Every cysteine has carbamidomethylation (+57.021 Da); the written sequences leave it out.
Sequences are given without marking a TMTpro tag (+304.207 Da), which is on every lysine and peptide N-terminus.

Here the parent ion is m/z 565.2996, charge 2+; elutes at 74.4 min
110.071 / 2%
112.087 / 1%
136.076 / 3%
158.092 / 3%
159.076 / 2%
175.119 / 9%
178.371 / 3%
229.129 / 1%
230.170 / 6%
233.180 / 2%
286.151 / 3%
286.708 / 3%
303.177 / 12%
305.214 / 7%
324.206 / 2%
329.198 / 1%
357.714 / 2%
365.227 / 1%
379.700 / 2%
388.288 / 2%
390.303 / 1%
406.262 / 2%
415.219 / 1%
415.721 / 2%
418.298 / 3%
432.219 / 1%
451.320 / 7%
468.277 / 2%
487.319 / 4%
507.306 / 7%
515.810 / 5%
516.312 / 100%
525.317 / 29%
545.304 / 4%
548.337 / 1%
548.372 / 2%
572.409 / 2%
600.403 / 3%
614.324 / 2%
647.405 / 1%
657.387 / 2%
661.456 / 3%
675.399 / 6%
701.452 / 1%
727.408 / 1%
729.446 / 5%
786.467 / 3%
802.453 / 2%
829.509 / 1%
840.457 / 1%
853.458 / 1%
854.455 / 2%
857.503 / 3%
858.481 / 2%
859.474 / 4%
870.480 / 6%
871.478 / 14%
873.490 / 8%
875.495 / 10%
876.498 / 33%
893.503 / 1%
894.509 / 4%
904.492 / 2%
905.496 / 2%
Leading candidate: LS(ph)LEGAR (confidence 0.99)
PTMs: phosphorylation on S2
Theoretical neutral mass: 1128.5865 Da
Mass error: -1.6 ppm
Protein match: Uncharacterized protein C6orf132 homolog (Q91Z58)
Protein positions: 1130-1136
Neutral mass: 1128.585 Da
Order taken from the database: G5-A6
Labelled peaks: 112.09 is Imm-R-NH3, 158.09 is y1-NH3, 175.12 is y1, 229.13 is y2-NH3, 286.15 is y3-NH3, 303.18 is y3, 305.21 is tag ion, 390.30 is a1, 418.30 is b1, 432.22 is y4, 487.32 is b2-H3PO4, 516.31 is p-H3PO4^2+, 545.30 is y5, 600.40 is b3-H3PO4, 614.32 is y6-H3PO4, 729.45 is b4-H3PO4, 786.47 is b5-H3PO4, 857.50 is b6-H3PO4

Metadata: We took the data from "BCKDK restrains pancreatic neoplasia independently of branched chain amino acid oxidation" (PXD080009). The sample was prepared from Mus musculus. Sample conditions: material: pancreas tissue; extract: phosphopeptide enrichment (Fe-NTA). Cleaved with trypsin. Instrument = Orbitrap Fusion Lumos; fragmentation = HCD.